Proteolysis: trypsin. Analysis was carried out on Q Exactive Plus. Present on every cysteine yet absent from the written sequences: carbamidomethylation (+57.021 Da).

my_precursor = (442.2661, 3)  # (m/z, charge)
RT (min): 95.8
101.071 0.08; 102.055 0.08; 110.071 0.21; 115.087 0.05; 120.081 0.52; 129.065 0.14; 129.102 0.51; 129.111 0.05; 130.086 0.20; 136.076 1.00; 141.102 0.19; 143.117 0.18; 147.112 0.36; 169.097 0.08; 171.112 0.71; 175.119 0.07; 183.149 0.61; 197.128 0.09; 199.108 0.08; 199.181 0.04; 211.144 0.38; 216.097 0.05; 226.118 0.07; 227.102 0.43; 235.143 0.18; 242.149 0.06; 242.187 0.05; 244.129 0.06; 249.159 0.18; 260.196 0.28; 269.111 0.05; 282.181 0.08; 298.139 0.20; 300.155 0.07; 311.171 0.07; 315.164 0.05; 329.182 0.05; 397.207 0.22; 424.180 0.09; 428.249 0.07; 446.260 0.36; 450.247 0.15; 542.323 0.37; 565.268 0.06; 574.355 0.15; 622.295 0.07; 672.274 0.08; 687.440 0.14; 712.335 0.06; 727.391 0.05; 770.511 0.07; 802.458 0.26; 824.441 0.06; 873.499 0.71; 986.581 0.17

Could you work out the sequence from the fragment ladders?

The precursor, m/z 442.2661 with charge state 3+, has neutral mass 1323.776 Da.

y ladder, starting at 19.018 for water plus a proton, read from the C-terminus:
y1 147.112: +128.094 = K
y2 260.196: +113.084 = L/I
y(n) 446.260: +186.064 = a gap, perhaps W, or A + D, or E + G
y(n) 574.355: +128.095 = K
y(n) 687.440: +113.085 = L/I
y(n) 802.458: +115.018 = D
y(n) 873.499: +71.041 = A
y(n) 986.581: +113.082 = L/I
MH+ exceeds the last y ion by 338.20, corresponding to a gap, not read here

b ladder (N-terminus first), start = proton (1.007):
b2 171.112: +170.105 = a gap, perhaps A + V, or G + L/I
b3 242.149: +71.037 = A

b 242.149 plus y 986.581 differs from the neutral mass plus two protons by 97.06 = P

Together the steps give {170.105}APLADLK{186.064}LK, with each open stretch written as its mass. Read L as L or I.

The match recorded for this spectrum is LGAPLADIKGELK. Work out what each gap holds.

Gap 170.105 -> LG (170.106)
Gap 186.064 -> GE (186.064)
Total: 1323.776 Da calculated, 1323.776 Da from the precursor.

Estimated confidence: near certain
Assigned peaks: 102.06 [Imm-E] | 129.10 [y_1-H2O] | 130.09 [y_1-NH3] | 143.12 [a_2] | 147.11 [y_1] | 171.11 [b_2] | 226.12 [int. GAP] | 242.15 [b_3] | 242.19 [y_2-H2O] | 260.20 [y_2] | 282.18 [int. APL] | 300.16 [int. LAD] | 315.16 [int. KGE] | 397.21 [int. PLAD] | 428.25 [y_4-H2O] | 446.26 [y_4] | 542.32 [y_10++] | 574.36 [y_5] | 687.44 [y_6] | 802.46 [y_7] | 873.50 [y_8] | 986.58 [y_9]